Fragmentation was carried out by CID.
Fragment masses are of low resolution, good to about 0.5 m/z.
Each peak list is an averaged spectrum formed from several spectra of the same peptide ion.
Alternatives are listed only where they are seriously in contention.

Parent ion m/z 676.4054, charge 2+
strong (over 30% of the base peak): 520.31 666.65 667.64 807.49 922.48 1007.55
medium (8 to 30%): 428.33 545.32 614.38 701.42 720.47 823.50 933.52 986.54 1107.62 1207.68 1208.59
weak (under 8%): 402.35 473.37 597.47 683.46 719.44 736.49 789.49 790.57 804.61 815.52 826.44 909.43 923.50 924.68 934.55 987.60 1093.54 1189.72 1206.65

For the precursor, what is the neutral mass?
Using (m/z − 1.00728) × 2, the mass is 1350.796 Da.

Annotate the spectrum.
y(4)	520.31
y(6) +SL	720.47
y(7) +S	807.49
y(9) +TV	1007.55
b(4)	545.32
b(6) +SS	719.44
b(8) +LT	933.52
y(3)-NH3	402.35
y(7)-H2O	789.49
b(3)-H2O	428.33
b(5)-H2O	614.38
b(6)-H2O	701.42
b(9)-H2O	986.54
precursor-H2O(2+)	667.64
y(7)-H2O+i	790.57
b(8)+i	934.55
b(9)-H2O+i	987.60

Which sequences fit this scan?
[+144.1021]-TVTVSSLTAGK[+144.1021] (confident, 99%)

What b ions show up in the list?
b4, b6 and b8.

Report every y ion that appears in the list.
y4, y6, y7 and y9.

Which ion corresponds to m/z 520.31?
m/z 520.31 is identified as y(4), representing the last 4 residues (TAGK), charge 1+.